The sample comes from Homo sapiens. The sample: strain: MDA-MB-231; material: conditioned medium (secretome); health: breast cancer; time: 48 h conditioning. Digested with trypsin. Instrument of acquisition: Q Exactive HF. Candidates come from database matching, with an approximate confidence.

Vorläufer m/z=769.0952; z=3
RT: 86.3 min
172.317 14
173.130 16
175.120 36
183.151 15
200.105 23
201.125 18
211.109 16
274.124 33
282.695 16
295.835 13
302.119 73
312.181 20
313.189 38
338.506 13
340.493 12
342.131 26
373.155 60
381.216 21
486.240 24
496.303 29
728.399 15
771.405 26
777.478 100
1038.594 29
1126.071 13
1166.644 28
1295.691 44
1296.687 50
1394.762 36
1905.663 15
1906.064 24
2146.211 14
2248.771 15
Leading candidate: [+27.9949]-C[+57.0215]IALAQLLVEQNFPAIAIHR
Chance of being right: 80%
Alternatives: none in contention
Precursor neutral mass: 2304.264 Da
Assigned peaks:
175.120 → y1
200.105 → internal AQ
274.124 → a2
302.119 → b2
312.181 → y2
313.189 → internal LAQ
373.155 → b3
486.240 → b4
496.303 → y4
777.478 → y7
1038.594 → y9
1166.644 → y10
1295.691 → y11
1296.687 → y11 M+1
1394.762 → y12